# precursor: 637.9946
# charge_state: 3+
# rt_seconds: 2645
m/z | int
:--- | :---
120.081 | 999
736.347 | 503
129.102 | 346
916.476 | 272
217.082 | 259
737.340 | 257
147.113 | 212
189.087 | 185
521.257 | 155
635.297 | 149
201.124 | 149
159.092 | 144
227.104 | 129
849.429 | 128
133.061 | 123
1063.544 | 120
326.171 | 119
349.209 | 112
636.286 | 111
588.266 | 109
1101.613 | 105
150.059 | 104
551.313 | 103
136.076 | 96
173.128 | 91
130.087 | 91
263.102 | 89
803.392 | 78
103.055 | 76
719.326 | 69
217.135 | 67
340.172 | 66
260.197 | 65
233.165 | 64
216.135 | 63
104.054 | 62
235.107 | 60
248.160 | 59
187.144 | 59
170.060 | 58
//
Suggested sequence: ISKPEVFDFITNGDTTK
Chance of being right: 0.99
Elemental formula: C86H134N20O29
Monoisotopic mass: 1910.9626 Da
Mass error: -0.3 ppm
Marked peaks: 147.113 y1, 248.160 y2, 349.209 y3, 521.257 y5, 635.297 y6, 736.347 y7, 849.429 y8, 201.124 b2, 916.476 b8, 1063.544 b9, 129.102 y1-H2O, 130.087 y1-NH3, 719.326 y7-NH3, 173.128 a2, 189.087 int. DT-CO, 216.135 int. SK, 217.082 int. DT, 227.104 int. PE, 235.107 int. FD-CO, 263.102 int. FD, 326.171 int. PEV, 588.266 int. PEVFD, 120.081 imm. F

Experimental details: Digestion of the proteins employed trypsin. Instrument and fragmentation method: Q Exactive HF, HCD.